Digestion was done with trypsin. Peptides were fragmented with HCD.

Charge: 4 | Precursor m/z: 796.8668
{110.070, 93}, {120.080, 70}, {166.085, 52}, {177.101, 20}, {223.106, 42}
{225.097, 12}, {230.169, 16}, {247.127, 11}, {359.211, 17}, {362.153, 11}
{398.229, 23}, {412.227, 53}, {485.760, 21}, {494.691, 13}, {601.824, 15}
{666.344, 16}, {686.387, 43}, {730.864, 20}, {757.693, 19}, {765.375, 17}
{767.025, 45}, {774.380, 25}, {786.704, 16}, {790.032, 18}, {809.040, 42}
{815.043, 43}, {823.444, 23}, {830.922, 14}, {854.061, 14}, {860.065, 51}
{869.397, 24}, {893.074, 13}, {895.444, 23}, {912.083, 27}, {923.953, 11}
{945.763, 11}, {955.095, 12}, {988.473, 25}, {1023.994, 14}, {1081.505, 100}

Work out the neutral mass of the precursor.
Subtract 1.00728 from the m/z and multiply the result by 4: 3183.438 Da.

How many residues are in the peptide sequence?
Residues: 27.

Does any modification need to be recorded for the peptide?
Affirmative: a TMT 6/10/11-plex tag on the N-terminus.

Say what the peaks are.
110.070,imm. H
120.080,imm. F
166.085,y1+
223.106,y2+
225.097,HS internal
230.169,cleaved tag
359.211,b1+
601.824,b8++
666.344,b9++
730.864,b10++
765.375,b11-H2O++
767.025,b18+++
774.380,b11++
815.043,b20+++
830.922,b12++
869.397,b21+++
893.074,b22+++
895.444,b13++
912.083,b23+++
923.953,b14++
955.095,b24+++
988.473,b15++
1023.994,b16++
1081.505,b17++

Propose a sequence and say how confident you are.
[+229.1629]-EPERPVQHEESIEGEADHSGYAGEVGF
Certainty: 99%

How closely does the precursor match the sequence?
Expected m/z 796.8719; deviation -6.4 ppm.

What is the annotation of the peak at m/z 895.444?
That peak, m/z 895.444, is b13++: the first 13 residues (EPERPVQHEESIE), charge 2+.